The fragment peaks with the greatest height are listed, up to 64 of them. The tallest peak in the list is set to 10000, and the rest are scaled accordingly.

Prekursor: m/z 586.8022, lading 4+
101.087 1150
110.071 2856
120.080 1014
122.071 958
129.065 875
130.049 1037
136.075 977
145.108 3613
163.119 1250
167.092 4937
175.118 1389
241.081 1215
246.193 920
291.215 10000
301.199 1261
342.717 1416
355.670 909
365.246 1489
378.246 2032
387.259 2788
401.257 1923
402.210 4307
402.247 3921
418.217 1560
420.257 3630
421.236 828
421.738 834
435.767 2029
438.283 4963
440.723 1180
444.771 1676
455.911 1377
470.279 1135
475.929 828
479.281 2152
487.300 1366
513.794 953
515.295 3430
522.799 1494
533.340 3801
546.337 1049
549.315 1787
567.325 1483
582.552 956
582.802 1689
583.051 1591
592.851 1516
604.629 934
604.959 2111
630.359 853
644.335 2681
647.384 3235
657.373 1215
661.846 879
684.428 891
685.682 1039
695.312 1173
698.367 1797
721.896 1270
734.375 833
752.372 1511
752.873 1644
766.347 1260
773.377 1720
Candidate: (+144.10)-EQLEEEEEAK(+144.10)H(+57.02)NLEK(+144.10) - 90%
Elemental formula: C91[13C]9H162N25[15N]3O36 | Calculated monoisotopic mass: 2343.1920 Da | Precursor mass error: -5.2 ppm | Matched intensity: 49% | Bonds covered: 12 of 14 | Protein: Myosin-9 (MYH9, P35579) | Position in protein: 1343-1357 | Taxon: Homo sapiens
Peaks accounted for:
101.087 1150 n/a
110.071 2856 imm. H
120.080 1014 n/a
122.071 958 n/a
129.065 875 n/a
130.049 1037 n/a
136.075 977 n/a
145.108 3613 intact tag
163.119 1250 n/a
167.092 4937 n/a
175.118 1389 n/a
241.081 1215 n/a
246.193 920 n/a
291.215 10000 y1+
301.199 1261 n/a
342.717 1416 n/a
355.670 909 n/a
365.246 1489 n/a
378.246 2032 n/a
387.259 2788 n/a
401.257 1923 n/a
402.210 4307 b2+
402.247 3921 y2-H2O+
418.217 1560 n/a
420.257 3630 y2+
421.236 828 y5++
421.738 834 y5++ isotope
435.767 2029 n/a
438.283 4963 n/a
440.723 1180 n/a
444.771 1676 n/a
455.911 1377 n/a
470.279 1135 n/a
475.929 828 n/a
479.281 2152 n/a
487.300 1366 a3+
513.794 953 n/a
515.295 3430 b3+
522.799 1494 n/a
533.340 3801 y3+
546.337 1049 n/a
549.315 1787 n/a
567.325 1483 n/a
582.552 956 parent-NH3++++
582.802 1689 parent-NH3++++ isotope
583.051 1591 parent-NH3++++ 2nd isotope
592.851 1516 y7++
604.629 934 b12+++
604.959 2111 n/a
630.359 853 y4-NH3+
644.335 2681 b4+
647.384 3235 y4+
657.373 1215 y8++
661.846 879 n/a
684.428 891 n/a
685.682 1039 n/a
695.312 1173 n/a
698.367 1797 n/a
721.896 1270 y9++
734.375 833 n/a
752.372 1511 b10++
752.873 1644 b10++ isotope
766.347 1260 n/a
773.377 1720 b5+

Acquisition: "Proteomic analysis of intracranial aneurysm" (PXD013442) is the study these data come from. Sample source (organism): Homo sapiens. Experimental condition: material: brain vessel tissue; groups in itraq mix: control and three intracranial aneurysm subgroups (pooled). Digestion protease: trypsin. MS2 spectra: HCD, acquired on LTQ Orbitrap.